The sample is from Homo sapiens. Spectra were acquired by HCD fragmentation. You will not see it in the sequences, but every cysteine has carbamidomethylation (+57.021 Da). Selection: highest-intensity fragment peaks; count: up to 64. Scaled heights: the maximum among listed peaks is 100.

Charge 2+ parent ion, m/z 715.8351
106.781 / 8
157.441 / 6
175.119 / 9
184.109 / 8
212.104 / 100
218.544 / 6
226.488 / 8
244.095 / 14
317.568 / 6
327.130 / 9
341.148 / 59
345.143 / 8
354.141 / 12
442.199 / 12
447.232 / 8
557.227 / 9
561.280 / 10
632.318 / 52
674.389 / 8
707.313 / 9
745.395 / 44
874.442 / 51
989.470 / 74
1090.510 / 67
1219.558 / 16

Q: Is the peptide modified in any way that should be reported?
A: Yes. On the peptide: deamidation on N5.

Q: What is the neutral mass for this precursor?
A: Multiplying (m/z − 1.00728) by 2 gives a neutral mass of 1429.656 Da.

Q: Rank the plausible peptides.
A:
1. PNETN[Deamidated]EIANANSR (confidence 0.99)

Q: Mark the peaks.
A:
| m/z | ion |
|---|---|
| 212.104 | b2 |
| 989.470 | y9 |
| 1090.510 | y10 |
| 341.148 | b3 |
| 632.318 | y6 |
| 874.442 | y8 |
| 745.395 | y7 |
| 1219.558 | y11 |
| 244.095 | internal NE |
| 442.199 | b4 |
| 561.280 | y5 |
| 327.130 | internal NET-H2O |
| 707.313 | precursor-NH3^2 |
| 175.119 | y1 |
| 557.227 | b5 |
| 184.109 | a2 |
| 447.232 | y4 |
| 345.143 | internal NET |